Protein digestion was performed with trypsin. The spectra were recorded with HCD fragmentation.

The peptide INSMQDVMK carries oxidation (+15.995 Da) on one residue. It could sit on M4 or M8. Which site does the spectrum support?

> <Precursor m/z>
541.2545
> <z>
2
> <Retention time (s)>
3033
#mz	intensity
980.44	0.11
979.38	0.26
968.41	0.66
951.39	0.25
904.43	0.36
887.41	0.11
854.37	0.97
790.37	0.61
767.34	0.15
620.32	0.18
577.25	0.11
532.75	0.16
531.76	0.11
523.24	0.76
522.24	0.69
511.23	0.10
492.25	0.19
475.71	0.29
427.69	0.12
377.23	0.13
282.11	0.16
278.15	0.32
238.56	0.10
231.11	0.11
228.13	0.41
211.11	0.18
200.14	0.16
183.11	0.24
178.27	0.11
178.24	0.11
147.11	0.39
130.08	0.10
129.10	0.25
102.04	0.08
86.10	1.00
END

The site turns out to be M4: INSM[Oxidation]QDVMK. Fits M4, not M8: y2 at 278.15, y4 at 492.25 and y5 at 620.32.

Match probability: 99%
Fragment matches: imm(L/I) = 86.10, y1-18 = 129.10, y1-17 = 130.08, y1 = 147.11, a2 = 200.14, b2-17 = 211.11, b2 = 228.13, y2 = 278.15, y3 = 377.23, y7^2 = 427.69, y8-18^2 = 475.71, y4 = 492.25, precursor-17^2 = 532.75, y5 = 620.32, y6 = 767.34, y7-64 = 790.37, y7 = 854.37, y8-17 = 951.39, y8 = 968.41